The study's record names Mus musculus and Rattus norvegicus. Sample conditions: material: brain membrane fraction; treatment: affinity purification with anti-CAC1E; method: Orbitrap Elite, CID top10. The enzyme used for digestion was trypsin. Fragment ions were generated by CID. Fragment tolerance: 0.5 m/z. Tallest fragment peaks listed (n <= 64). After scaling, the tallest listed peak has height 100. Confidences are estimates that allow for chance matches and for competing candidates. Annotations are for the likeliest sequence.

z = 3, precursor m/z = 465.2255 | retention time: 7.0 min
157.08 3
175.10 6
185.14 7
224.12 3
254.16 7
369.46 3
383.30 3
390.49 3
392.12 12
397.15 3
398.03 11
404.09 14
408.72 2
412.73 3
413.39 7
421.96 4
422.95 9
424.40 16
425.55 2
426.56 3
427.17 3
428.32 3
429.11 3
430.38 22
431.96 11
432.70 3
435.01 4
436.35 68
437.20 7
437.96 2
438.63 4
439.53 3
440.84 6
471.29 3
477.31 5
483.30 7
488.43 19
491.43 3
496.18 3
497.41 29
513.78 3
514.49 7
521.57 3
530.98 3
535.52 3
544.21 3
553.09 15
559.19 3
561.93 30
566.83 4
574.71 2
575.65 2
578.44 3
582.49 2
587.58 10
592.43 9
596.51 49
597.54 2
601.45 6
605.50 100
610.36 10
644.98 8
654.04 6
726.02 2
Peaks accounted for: 185.14 -> b2, 404.09 -> y10^3, 413.39 -> y3, 430.38 -> a5 or y11-H2O^3, 431.96 -> b8-H2O^2, 436.35 -> y11^3, 488.43 -> y8-H2O^2, 497.41 -> y8^2 or y4-NH3, 514.49 -> y4, 553.09 -> y9-H2O^2, 561.93 -> y9^2, 596.51 -> y10-H2O^2 or b6-H2O, 605.50 -> y10^2, 610.36 -> b11^2
Top candidate: SPSEGREHTTHR, probability 0.99
Chemical formula: C55H88N22O21
Monoisotopic mass: 1392.6494 Da
Matched intensity: 63%
Cleavages seen: 6 of 11
Source protein: Voltage-dependent P/Q-type calcium channel subunit alpha-1A (Cacna1a, P97445)
Neutral mass: 1392.655 Da
Residues whose order the peaks leave open: E4-H8, T10-H11